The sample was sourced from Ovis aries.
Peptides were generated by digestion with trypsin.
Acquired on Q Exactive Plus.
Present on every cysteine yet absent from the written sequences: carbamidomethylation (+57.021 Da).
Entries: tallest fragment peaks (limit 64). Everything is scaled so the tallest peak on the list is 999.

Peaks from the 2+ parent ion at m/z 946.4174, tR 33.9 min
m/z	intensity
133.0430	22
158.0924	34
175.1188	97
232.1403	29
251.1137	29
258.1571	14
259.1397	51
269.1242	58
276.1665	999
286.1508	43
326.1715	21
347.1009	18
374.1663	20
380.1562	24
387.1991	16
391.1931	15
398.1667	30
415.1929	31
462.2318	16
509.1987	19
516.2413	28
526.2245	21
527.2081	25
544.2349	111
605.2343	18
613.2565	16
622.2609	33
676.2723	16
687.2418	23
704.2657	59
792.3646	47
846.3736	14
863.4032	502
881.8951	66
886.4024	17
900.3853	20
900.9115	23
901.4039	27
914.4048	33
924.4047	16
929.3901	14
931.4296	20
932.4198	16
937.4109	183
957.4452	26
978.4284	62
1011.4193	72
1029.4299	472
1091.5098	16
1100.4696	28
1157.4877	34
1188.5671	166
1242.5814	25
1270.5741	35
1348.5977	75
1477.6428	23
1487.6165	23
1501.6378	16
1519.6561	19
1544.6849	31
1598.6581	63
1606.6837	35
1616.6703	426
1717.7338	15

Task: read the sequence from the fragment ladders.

The precursor sits at m/z 946.4174 with charge 2+, so the neutral mass is 1890.820 Da.

y series from the C-terminal end, starting value H2O + H+ (19.018):
y1 175.1188: +156.1010 = R
y2 276.1665: +101.0477 = T
y3 391.1931: +115.0266 = D
y4 462.2318: +71.0387 = A
y5 622.2609: +160.0291 = C(+57.02)
y7 792.3646: +170.1037 = a gap consistent with A + V, or G + L/I
y8 863.4032: +71.0386 = A
y9 978.4284: +115.0252 = D
y10 1091.5098: +113.0814 = L/I
y11 1188.5671: +97.0573 = P
y12 1348.5977: +160.0306 = C(+57.02)
y13 1477.6428: +129.0451 = E
y14 1606.6837: +129.0409 = E
The whole peptide (MH+) lies 285.14 above the last y ion, matching a gap consistent with E + R, or V + W

From the N-terminus, the b series, with one proton (1.007) as its origin:
b2 286.1508: +285.1435 = a gap consistent with E + R, or V + W
b3 415.1929: +129.0421 = E
b4 544.2349: +129.0420 = E
b5 704.2657: +160.0308 = C(+57.02)
b7 914.4048: +210.1391 = a gap consistent with L/I + P
b8 1029.4299: +115.0251 = D
b9 1100.4696: +71.0397 = A
b10 1157.4877: +57.0181 = G
b11 1270.5741: +113.0864 = L/I
b13 1501.6378: +231.0637 = a gap consistent with A + C(+57.02)
b14 1616.6703: +115.0325 = D
Gap from the last b ion to MH+ - H2O: 257.15 = a gap consistent with E + K, or R + T

From these steps alone: (285.1435 Da)EECPLDAGLCADTR. L is written for L/I.

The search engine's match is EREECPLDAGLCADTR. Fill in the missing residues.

The gap of 285.1435 is ER, calculated 285.144.
Peptide mass: 1890.820 Da (calculated).

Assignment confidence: confident
Annotation: 276.1665 is y2, 863.4032 is y8, 1029.4299 is b8, 1616.6703 is b14, 937.4109 is parent-H2O^2, 1188.5671 is y11, 544.2349 is b4, 175.1188 is y1, 1348.5977 is y12, 1011.4193 is b8-H2O, 881.8951 is y15^2, 1598.6581 is b14-H2O, 978.4284 is y9, 704.2657 is b5, 269.1242 is b2-NH3, 259.1397 is y2-NH3, 792.3646 is y7, 286.1508 is b2, 1270.5741 is b11, 1606.6837 is y14, 1157.4877 is b10, 158.0924 is y1-NH3, 622.2609 is y5, 914.4048 is b7, 415.1929 is b3, 398.1667 is b3-NH3, 1100.4696 is b9, 516.2413 is a4, 527.2081 is b4-NH3, 1242.5814 is a11, 1477.6428 is y13, 687.2418 is b5-NH3, 133.0430 is C(cam) immonium, 526.2245 is b4-H2O, 326.1715 is internal-PLD, 374.1663 is y3-NH3, 605.2343 is y5-NH3, 347.1009 is internal-CAD, 886.4024 is a7, 462.2318 is y4, 1091.5098 is y10, 1501.6378 is b13, 387.1991 is a3, 676.2723 is a5, 391.1931 is y3, 846.3736 is y8-NH3, 258.1571 is a2